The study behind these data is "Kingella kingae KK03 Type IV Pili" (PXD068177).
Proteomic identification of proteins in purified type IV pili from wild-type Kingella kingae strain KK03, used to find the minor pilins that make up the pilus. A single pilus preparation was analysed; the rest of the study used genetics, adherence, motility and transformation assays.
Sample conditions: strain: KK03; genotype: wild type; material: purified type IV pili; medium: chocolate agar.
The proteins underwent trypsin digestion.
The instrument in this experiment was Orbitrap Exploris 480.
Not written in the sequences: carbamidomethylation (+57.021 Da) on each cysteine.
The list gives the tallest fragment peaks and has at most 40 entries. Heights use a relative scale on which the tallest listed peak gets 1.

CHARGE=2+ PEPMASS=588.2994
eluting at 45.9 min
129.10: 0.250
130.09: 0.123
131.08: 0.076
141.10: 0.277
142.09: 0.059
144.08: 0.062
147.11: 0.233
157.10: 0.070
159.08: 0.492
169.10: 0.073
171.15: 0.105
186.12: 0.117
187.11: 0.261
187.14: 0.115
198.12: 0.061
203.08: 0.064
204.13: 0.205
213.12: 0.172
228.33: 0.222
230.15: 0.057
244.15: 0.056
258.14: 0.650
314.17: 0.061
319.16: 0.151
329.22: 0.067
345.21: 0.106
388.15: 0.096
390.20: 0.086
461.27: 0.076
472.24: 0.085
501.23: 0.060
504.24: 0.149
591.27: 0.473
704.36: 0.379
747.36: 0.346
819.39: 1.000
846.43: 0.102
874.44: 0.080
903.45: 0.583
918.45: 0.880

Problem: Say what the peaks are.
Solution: y1-H2O 129.10 | y1-NH3 130.09 | a2 131.08 | y1 147.11 | int(GV) 157.10 | b2 159.08 | y2-H2O 186.12 | y2-NH3 187.11 | y2 204.13 | a3 230.15 | b3 258.14 | int(VVD) 314.17 | y3 319.16 | int(SNAN[Deamidated]) 388.15 | y4 390.20 | b5 472.24 | y5 504.24 | y6 591.27 | y7 704.36 | y8 819.39 | y9 918.45

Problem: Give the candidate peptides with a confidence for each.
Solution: TGVVDISNAN[Deamidated]GK, probability 99%

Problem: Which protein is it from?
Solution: Cytolysin RtxA (rtxA, A1YKW7), residues 521 to 532; number of other genes with the same peptide: 1.

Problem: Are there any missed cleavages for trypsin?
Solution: Count: 0.

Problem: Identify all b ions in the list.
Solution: b2, b3 and b5.